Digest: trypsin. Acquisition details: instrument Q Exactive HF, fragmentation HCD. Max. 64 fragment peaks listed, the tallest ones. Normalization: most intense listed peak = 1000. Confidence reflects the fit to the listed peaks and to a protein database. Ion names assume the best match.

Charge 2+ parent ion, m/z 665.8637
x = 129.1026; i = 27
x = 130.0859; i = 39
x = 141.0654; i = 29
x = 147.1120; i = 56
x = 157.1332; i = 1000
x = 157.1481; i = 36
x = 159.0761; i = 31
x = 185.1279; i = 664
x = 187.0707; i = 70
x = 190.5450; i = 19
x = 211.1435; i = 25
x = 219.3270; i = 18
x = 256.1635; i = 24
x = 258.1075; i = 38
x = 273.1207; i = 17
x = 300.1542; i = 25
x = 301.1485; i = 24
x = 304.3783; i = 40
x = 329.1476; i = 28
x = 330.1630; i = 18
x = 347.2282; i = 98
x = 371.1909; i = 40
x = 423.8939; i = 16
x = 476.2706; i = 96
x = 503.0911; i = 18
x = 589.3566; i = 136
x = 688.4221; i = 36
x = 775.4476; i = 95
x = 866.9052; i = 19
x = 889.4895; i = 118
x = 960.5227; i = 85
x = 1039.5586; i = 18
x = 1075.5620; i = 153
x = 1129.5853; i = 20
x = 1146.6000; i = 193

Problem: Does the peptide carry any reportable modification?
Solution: Negative.

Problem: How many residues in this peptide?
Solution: 13 residues.

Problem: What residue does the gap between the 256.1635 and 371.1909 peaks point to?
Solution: A difference of 115.0274 is observed; it matches aspartate (D), residue mass 115.0269.

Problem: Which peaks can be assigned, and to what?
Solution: y1-H2O+ (129.1026) | y1-NH3+ (130.0859) | y1+ (147.1120) | a2+ (157.1332) | int AD-CO (159.0761) | b2+ (185.1279) | int AD (187.0707) | b3+ (256.1635) | int ADA (258.1075) | int ANS (273.1207) | int LAD (300.1542) | int NSV (301.1485) | int LES (330.1630) | y3+ (347.2282) | b4+ (371.1909) | y4+ (476.2706) | y5+ (589.3566) | y6+ (688.4221) | y7+ (775.4476) | y8+ (889.4895) | y9+ (960.5227) | y10+ (1075.5620) | y11-NH3+ (1129.5853) | y11+ (1146.6000)

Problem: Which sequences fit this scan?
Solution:
* ALADANSVLESIK (prob. 99%)

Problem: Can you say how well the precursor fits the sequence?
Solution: Error in ppm: -0.9 (calculated m/z 665.8643).

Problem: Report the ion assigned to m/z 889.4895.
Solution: m/z: 889.4895 | Ion: y8+ | Description: the last 8 residues (NSVLESIK), charge 1+

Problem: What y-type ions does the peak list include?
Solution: y1, y3, y4, y5, y6, y7, y8, y9, y10 and y11.

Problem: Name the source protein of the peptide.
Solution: Uncharacterized protein (PCOR1329_LOCUS79703, A0ABN9XTJ8, Prorocentrum cordatum), residues 316 to 328 (not unique: other genes encoding it, 2).